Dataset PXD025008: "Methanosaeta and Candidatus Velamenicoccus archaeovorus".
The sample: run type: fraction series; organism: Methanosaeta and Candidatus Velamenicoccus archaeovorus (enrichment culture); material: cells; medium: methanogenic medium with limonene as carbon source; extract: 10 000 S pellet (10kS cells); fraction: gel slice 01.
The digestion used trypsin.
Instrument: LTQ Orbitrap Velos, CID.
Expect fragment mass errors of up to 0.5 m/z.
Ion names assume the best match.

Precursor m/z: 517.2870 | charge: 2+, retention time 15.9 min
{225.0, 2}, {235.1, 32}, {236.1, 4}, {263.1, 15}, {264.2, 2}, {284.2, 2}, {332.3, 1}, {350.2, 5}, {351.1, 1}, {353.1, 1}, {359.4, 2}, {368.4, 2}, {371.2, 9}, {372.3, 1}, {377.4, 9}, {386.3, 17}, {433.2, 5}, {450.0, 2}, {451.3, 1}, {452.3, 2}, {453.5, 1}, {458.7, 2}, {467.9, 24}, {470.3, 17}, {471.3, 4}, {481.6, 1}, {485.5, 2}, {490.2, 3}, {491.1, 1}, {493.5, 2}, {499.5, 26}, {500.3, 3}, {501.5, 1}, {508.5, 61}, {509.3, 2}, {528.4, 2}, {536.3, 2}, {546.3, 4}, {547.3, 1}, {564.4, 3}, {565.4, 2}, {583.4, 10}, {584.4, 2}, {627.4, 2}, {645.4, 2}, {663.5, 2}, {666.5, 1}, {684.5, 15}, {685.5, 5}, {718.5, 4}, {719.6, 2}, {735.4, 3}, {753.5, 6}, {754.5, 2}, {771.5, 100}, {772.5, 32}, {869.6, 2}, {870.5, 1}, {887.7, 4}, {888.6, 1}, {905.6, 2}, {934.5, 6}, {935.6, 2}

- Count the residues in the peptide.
  It contains 9 residues.

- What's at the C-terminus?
  Lysine, K.

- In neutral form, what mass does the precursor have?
  First m/z − 1.00728, then × 2: 1032.559 Da.

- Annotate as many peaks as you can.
  y3 +SHK 371.2; y4 +V 470.3; y5 +I 583.4; y6 +T 684.5; y7 +S 771.5; y7^2 386.3; y8 +Y 934.5; y8^2 467.9; b2 +VY 263.1; b3 +S 350.2; b5 +TI 564.4; y4-H2O 452.3; y7-H2O 753.5; y7-H2O^2 377.4; b4-H2O 433.2; b5-H2O 546.3; b6-H2O 645.4; b8-H2O 869.6; a2 235.1; parent-H2O^2 508.5; b3 M+1 351.1; y3 M+1 372.3; y4 M+1 471.3; b5-H2O M+1 547.3; y5 M+1 584.4; y6 M+1 685.5; y7 M+1 772.5; b8-H2O M+1 870.5; y8 M+1 935.6

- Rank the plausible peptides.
  1. VYSTIVSHK (confidence 99%)

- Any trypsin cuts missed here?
  No, none.

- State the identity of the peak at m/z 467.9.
  Ion: y8^2. m/z: 467.9. Corresponds to the last 8 residues (YSTIVSHK), charge 2+.